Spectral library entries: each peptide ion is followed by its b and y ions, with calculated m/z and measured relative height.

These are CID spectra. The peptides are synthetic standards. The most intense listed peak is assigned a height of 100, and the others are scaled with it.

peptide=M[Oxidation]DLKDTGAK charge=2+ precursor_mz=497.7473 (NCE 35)
376.15=100.0 "b3"
619.28=81.0 "b5"
491.25=76.2 "y5"
366.72=31.0 "y7++"
732.43=23.8 "y7"
263.07=14.3 "b2"
848.38=11.9 "b8"
147.11=4.8 "y1"
275.17=4.8 "y3"
424.23=4.8 "y8++"
424.69=4.8 "b8++"
847.45=4.8 "y8"
218.15=2.4 "y2"

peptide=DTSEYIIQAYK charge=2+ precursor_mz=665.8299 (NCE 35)
622.36=100.0 "y5"
898.50=85.0 "y7"
509.27=58.0 "y4"
735.44=56.0 "y6"
709.30=48.0 "b6"
822.39=42.0 "b7"
1184.55=41.0 "b10"
596.22=37.0 "b5"
608.32=34.0 "y10++"
381.21=33.0 "y3"
557.79=32.0 "y9++"
1114.58=31.0 "y9"
1021.48=22.0 "b9"
310.18=21.0 "y2"
950.45=21.0 "b8"
1027.55=15.0 "y8"
433.16=11.0 "b4"
217.08=8.0 "b2"
449.76=6.0 "y7++"
514.28=6.0 "y8++"
311.68=4.0 "y5++"
368.22=2.0 "y6++"

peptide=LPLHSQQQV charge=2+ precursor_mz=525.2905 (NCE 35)
466.75=100.0 "b8++"
804.44=32.0 "b7"
676.38=15.0 "b6"
402.72=14.0 "b7++"
502.26=14.0 "y4"
461.29=12.0 "b4"
468.75=12.0 "y8++"
246.14=8.0 "y2"
932.49=6.0 "b8"
589.29=5.0 "y5"
374.20=4.0 "y3"
548.32=4.0 "b5"
726.35=4.0 "y6"
211.14=2.0 "b2"
324.23=2.0 "b3"
338.69=2.0 "b6++"
839.44=2.0 "y7"
936.49=2.0 "y8"

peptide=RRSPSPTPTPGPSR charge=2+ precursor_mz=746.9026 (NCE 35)
668.85=100.0 "y13++"
659.85=7.0 "b13++"
1180.60=7.0 "y12"
1093.56=4.0 "y11"
313.21=3.0 "b2"
1318.69=3.0 "b13"
681.38=2.0 "b6"
711.38=2.0 "y7"
1336.70=2.0 "y13"
513.28=1.0 "y5"
909.48=1.0 "y9"

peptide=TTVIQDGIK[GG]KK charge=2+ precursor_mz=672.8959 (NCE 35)
687.45=100.0 "y5"
522.31=57.0 "y8++"
571.85=53.0 "y9++"
802.48=48.0 "y6"
930.54=46.0 "y7"
1043.62=39.0 "y8"
658.34=31.0 "b6"
517.35=25.0 "y3"
622.37=22.0 "y10++"
630.43=17.0 "y4"
415.26=16.0 "b4"
302.17=15.0 "b3"
1070.58=11.0 "b9"
1142.69=11.0 "y9"
1198.68=11.0 "b10"
543.31=7.0 "b5"
599.84=7.0 "b10++"
275.21=6.0 "y2"
828.45=6.0 "b8"
465.77=5.0 "y7++"
535.80=3.0 "b9++"
344.23=2.0 "y5++"
203.10=1.0 "b2"
715.36=1.0 "b7"

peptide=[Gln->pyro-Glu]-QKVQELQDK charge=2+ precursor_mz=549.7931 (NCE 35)
596.30=100.0 "b5"
503.28=54.0 "y4"
390.20=41.0 "y3"
952.47=36.0 "b8"
262.14=30.0 "y2"
430.23=10.0 "y7++"
709.39=9.0 "b6"
467.26=7.0 "b4"
476.74=4.0 "b8++"
355.20=3.0 "b6++"
240.13=2.0 "b2"
339.20=2.0 "b3"
494.28=2.0 "y8++"
419.23=1.0 "b7++"
632.33=1.0 "y5"
760.38=1.0 "y6"
837.45=1.0 "b7"
859.45=1.0 "y7"

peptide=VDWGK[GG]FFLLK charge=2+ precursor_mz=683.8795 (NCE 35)
576.83=100.0 "y8++"
667.42=21.0 "y5"
966.58=20.0 "y7"
634.35=15.0 "y9++"
1220.65=14.0 "b9"
520.35=11.0 "y4"
1107.56=8.0 "b8"
847.41=6.0 "b6"
909.56=6.0 "y6"
994.48=6.0 "b7"
260.20=5.0 "y2"
458.20=5.0 "b4"
700.34=5.0 "b5"
373.28=4.0 "y3"
554.28=4.0 "b8++"
1152.66=4.0 "y8"
401.18=3.0 "b3"
610.83=3.0 "b9++"
424.21=2.0 "b6++"
483.79=2.0 "y7++"
497.74=2.0 "b7++"
455.28=1.0 "y6++"

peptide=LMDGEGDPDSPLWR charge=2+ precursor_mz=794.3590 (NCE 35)
870.45=100.0 "y7"
718.27=46.0 "b7"
1042.50=32.0 "y9"
571.34=22.0 "y4"
658.37=19.0 "y5"
672.30=13.0 "y12++"
1017.38=11.0 "b10"
985.47=10.0 "y8"
1343.59=10.0 "y12"
474.28=8.0 "y3"
930.35=8.0 "b9"
1228.56=8.0 "y11"
546.22=7.0 "b5"
1413.60=6.0 "b13"
737.82=4.0 "y13++"
773.39=4.0 "y6"
360.16=3.0 "b3"
361.20=3.0 "y2"
1171.54=3.0 "y10"
1227.52=3.0 "b12"
603.24=2.0 "b6"
614.78=1.0 "y11++"